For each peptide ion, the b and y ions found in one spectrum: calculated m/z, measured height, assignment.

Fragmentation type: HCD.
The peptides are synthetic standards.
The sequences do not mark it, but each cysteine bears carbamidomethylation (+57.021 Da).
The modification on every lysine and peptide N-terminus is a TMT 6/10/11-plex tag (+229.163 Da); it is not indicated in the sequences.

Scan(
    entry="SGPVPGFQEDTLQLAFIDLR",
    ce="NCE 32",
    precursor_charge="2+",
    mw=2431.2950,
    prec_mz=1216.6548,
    mz=np.array([175.119, 288.203, 317.202, 374.224, 403.230, 471.276, 516.314, 570.345, 663.382, 734.420, 847.504, 871.488, 931.986, 975.562, 999.546, 1058.557, 1088.646, 1128.589, 1189.694, 1243.616, 1862.965]),
    intensity=np.array([13.0, 100.0, 16.0, 14.0, 6.0, 5.0, 4.0, 96.0, 5.0, 9.0, 4.0, 8.0, 16.0, 7.0, 4.0, 4.0, 4.0, 5.0, 18.0, 12.0, 6.0]),
    assignment=["y1", "y2", "b1", "b2", "y3", "b3", "y4", "b4", "y5", "y6", "y7", "b7", "y16^2", "y8", "b8", "y19^2", "y9", "b9", "y10", "b10", "y16"]
)

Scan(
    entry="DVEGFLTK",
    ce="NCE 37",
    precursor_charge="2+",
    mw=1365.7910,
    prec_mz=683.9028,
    mz=np.array([345.197, 376.276, 444.266, 477.323, 573.308, 590.407, 630.330, 737.476, 777.398, 794.497, 890.482, 923.540, 991.530, 1022.608]),
    intensity=np.array([100.0, 52.0, 41.0, 59.0, 59.0, 35.0, 39.0, 17.0, 58.0, 55.0, 41.0, 39.0, 20.0, 33.0]),
    assignment=["b1", "y1", "b2", "y2", "b3", "y3", "b4", "y4", "b5", "y5", "b6", "y6", "b7", "y7"]
)

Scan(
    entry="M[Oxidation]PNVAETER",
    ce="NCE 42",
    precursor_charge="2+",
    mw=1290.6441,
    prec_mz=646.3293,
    mz=np.array([175.119, 304.162, 377.206, 405.209, 458.230, 534.252, 588.301, 605.289, 687.370, 704.357, 818.400, 887.449, 915.453]),
    intensity=np.array([100.0, 11.0, 21.0, 37.0, 2.0, 5.0, 5.0, 12.0, 5.0, 6.0, 5.0, 1.0, 56.0]),
    assignment=["y1", "y2", "b1", "y3", "y8^2", "y4", "b3", "y5", "b4", "y6", "y7", "b6", "y8"]
)

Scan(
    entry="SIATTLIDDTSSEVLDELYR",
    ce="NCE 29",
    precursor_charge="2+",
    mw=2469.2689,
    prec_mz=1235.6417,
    mz=np.array([175.119, 317.202, 430.286, 451.266, 501.323, 580.309, 602.371, 695.336, 703.419, 808.420, 816.503, 907.488, 929.587, 1036.531, 1044.614, 1123.563, 1159.641, 1210.595, 1260.688, 1311.643, 1347.720, 1426.670, 1541.697, 1563.795, 1654.781, 1662.864, 1767.865, 1868.912, 1890.974, 1969.960]),
    intensity=np.array([19.0, 40.0, 51.0, 23.0, 59.0, 100.0, 46.0, 15.0, 49.0, 18.0, 63.0, 29.0, 60.0, 8.0, 65.0, 15.0, 79.0, 14.0, 14.0, 86.0, 10.0, 73.0, 42.0, 22.0, 33.0, 9.0, 20.0, 18.0, 23.0, 13.0]),
    assignment=["y1", "b1", "b2", "y3", "b3", "y4", "b4", "y5", "b5", "y6", "b6", "y7", "b7", "y8", "b8", "y9", "b9", "y10", "b10", "y11", "b11", "y12", "y13", "b13", "y14", "b14", "y15", "y16", "b16", "y17"]
)

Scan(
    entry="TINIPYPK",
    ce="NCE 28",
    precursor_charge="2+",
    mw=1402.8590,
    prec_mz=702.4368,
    mz=np.array([331.218, 376.276, 444.302, 473.328, 558.345, 636.392, 671.429, 733.445, 768.482, 846.529, 931.545, 960.572, 1073.656]),
    intensity=np.array([18.0, 3.0, 15.0, 58.0, 41.0, 5.0, 73.0, 100.0, 2.0, 6.0, 11.0, 8.0, 4.0]),
    assignment=["b1", "y1", "b2", "y2", "b3", "y3", "b4", "y4", "b5", "y5", "b6", "y6", "y7"]
)

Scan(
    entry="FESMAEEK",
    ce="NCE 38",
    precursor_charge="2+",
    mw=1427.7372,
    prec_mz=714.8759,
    mz=np.array([376.276, 377.239, 505.318, 506.281, 593.313, 634.361, 705.398, 724.354, 795.391, 836.439, 923.471, 924.433, 1052.513, 1053.476]),
    intensity=np.array([100.0, 67.0, 78.0, 99.0, 69.0, 48.0, 61.0, 60.0, 60.0, 30.0, 63.0, 74.0, 48.0, 56.0]),
    assignment=["y1", "b1", "y2", "b2", "b3", "y3", "y4", "b4", "b5", "y5", "y6", "b6", "y7", "b7"]
)

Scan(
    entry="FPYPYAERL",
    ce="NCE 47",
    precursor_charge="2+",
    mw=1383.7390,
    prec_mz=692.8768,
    mz=np.array([132.102, 288.203, 377.239, 417.246, 474.291, 488.283, 637.355, 651.346, 734.407, 748.399, 897.471, 911.462, 1008.515]),
    intensity=np.array([2.0, 25.0, 100.0, 4.0, 19.0, 7.0, 69.0, 5.0, 1.0, 15.0, 4.0, 3.0, 11.0]),
    assignment=["y1", "y2", "b1", "y3", "b2", "y4", "b3", "y5", "b4", "y6", "b5", "y7", "y8"]
)